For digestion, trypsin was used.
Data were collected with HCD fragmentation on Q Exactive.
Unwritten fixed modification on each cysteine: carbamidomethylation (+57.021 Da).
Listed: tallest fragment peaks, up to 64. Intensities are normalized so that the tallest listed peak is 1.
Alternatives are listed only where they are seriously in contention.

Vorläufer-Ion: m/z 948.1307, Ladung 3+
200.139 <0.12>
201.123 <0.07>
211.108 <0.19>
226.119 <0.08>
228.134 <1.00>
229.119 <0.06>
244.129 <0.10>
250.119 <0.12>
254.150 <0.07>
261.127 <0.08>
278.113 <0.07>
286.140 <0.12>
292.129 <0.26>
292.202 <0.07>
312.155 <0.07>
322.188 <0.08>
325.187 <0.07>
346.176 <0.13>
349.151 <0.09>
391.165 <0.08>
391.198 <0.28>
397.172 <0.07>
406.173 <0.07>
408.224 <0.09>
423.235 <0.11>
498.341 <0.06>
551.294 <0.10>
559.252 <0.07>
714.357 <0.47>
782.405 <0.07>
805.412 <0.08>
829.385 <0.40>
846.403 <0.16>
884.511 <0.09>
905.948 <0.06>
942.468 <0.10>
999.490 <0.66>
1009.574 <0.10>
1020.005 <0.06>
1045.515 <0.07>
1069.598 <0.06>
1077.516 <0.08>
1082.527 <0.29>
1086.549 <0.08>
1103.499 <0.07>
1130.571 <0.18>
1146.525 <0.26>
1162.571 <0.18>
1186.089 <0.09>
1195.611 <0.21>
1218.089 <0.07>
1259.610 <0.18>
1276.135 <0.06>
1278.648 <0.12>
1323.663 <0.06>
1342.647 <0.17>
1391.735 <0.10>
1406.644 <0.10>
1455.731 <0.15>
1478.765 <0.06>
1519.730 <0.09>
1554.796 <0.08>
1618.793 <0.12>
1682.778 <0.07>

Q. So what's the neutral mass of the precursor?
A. 2841.370 Da, where the mass equals 3 times (m/z − 1.00728).

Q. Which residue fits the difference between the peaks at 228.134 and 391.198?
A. The match is tyrosine (Y): gap 163.064, residue mass 163.063.

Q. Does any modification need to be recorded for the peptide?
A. Yes. To be listed: oxidation on M13 and oxidation on M15.

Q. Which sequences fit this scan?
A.
* LNYQGLDLDKYLM(ox)IM(ox)GIDYQTFR	0.99

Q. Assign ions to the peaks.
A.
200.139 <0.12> [a2]
201.123 <0.07> [int LD-28]
211.108 <0.19> [b2-17]
226.119 <0.08> [?]
228.134 <1.00> [b2]
229.119 <0.06> [int LD]
244.129 <0.10> [int DK]
250.119 <0.12> [int NY-28]
254.150 <0.07> [?]
261.127 <0.08> [int LM(ox)]
278.113 <0.07> [int NY]
286.140 <0.12> [int GLD]
292.129 <0.26> [int YQ]
292.202 <0.07> [?]
312.155 <0.07> [?]
322.188 <0.08> [y2]
325.187 <0.07> [?]
346.176 <0.13> [?]
349.151 <0.09> [int YQG]
391.165 <0.08> [?]
391.198 <0.28> [b3]
397.172 <0.07> [?]
406.173 <0.07> [int NYQ]
408.224 <0.09> [?]
423.235 <0.11> [y3]
498.341 <0.06> [?]
551.294 <0.10> [y4]
559.252 <0.07> [b5-17]
714.357 <0.47> [y5]
782.405 <0.07> [?]
805.412 <0.08> [?]
829.385 <0.40> [y6]
846.403 <0.16> [?]
884.511 <0.09> [?]
905.948 <0.06> [y14^2+]
942.468 <0.10> [y7]
999.490 <0.66> [y8]
1009.574 <0.10> [?]
1020.005 <0.06> [y16^2+]
1045.515 <0.07> [y17-64^2+]
1069.598 <0.06> [?]
1077.516 <0.08> [y17^2+]
1082.527 <0.29> [y9-64]
1086.549 <0.08> [?]
1103.499 <0.07> [?]
1130.571 <0.18> [y19-64^2+]
1146.525 <0.26> [y9]
1162.571 <0.18> [y19^2+]
1186.089 <0.09> [?]
1195.611 <0.21> [y10-64]
1218.089 <0.07> [y20-17^2+]
1259.610 <0.18> [y10]
1276.135 <0.06> [?]
1278.648 <0.12> [?]
1323.663 <0.06> [b11]
1342.647 <0.17> [y11-64]
1391.735 <0.10> [?]
1406.644 <0.10> [y11]
1455.731 <0.15> [y12-64]
1478.765 <0.06> [?]
1519.730 <0.09> [y12]
1554.796 <0.08> [?]
1618.793 <0.12> [y13-64]
1682.778 <0.07> [y13]